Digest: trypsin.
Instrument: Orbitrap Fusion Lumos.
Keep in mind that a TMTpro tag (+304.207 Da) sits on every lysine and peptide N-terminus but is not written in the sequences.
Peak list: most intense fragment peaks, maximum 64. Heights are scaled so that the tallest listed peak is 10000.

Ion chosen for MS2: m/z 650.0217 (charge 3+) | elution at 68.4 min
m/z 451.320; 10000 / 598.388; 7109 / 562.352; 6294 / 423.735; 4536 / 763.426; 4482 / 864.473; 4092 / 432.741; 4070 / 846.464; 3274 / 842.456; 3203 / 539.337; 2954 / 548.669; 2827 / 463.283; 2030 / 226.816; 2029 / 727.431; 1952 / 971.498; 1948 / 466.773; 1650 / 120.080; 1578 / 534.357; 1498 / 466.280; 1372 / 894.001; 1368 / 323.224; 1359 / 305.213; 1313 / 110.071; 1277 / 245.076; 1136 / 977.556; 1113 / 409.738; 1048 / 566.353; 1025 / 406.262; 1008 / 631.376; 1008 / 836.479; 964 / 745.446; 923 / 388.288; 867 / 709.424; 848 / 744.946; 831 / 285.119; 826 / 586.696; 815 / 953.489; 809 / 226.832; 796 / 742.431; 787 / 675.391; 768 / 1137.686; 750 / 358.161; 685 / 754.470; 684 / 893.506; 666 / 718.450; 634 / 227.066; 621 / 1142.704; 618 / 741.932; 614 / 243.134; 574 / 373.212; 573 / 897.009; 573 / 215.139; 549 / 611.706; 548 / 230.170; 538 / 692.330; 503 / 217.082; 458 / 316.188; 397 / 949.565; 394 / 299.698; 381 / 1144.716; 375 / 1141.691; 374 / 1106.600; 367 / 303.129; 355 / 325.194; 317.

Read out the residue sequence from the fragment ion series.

Precursor (3+) at m/z 650.0217: neutral mass 1947.043 Da.

Here is the y series, read from the C-terminus and starting from water plus a proton (19.018):
y1 451.320: +432.302 = K(+304.21)
y2 598.388: +147.068 = F
y3 727.431: +129.043 = E
y4 842.456: +115.025 = possibly D
y5 971.498: +129.042 = E
Subtracting the last y ion from MH+: 976.55 = an unassigned stretch

b-ion ladder, read starting at the N-terminus, from a single proton (1.007):
b1 406.262: +405.255 = T with the terminal +304.21
b2 463.283: +57.021 = G
b3 562.352: +99.069 = V
b5 763.426: +201.074 = a gap (could be N + S, in either order)
b6 864.473: +101.047 = T
b7 977.556: +113.083 = L/I
b8 1106.600: +129.044 = E

Partial sequence: TGV(201.074 Da)TLE(115.025 Da)EFK. Read L as L or I.

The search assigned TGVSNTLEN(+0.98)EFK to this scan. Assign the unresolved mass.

201.074 Da is SN, whose residues add up to 201.075.
115.025 Da is N(+0.98), whose residues add up to 115.027.
Total: 1947.045 Da calculated, 1947.043 Da from the precursor.

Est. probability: 99%
Assignments:
* 120.080 = Imm-F
* 215.139 = internal TL
* 217.082 = internal EN(+0.98)-CO
* 227.066 = internal EN(+0.98)-H2O
* 243.134 = internal LE
* 245.076 = internal EN(+0.98)
* 285.119 = internal SNT-H2O
* 299.698 = y2++
* 303.129 = internal SNT
* 305.213 = cleaved tag
* 358.161 = internal LEN(+0.98)
* 406.262 = b1
* 451.320 = y1
* 463.283 = b2
* 534.357 = a3
* 562.352 = b3
* 598.388 = y2
* 631.376 = b4-H2O
* 709.424 = y3-H2O
* 727.431 = y3
* 763.426 = b5
* 836.479 = a6
* 842.456 = y4
* 846.464 = b6-H2O
* 864.473 = b6
* 949.565 = a7
* 953.489 = y5-H2O
* 971.498 = y5
* 977.556 = b7
* 1106.600 = b8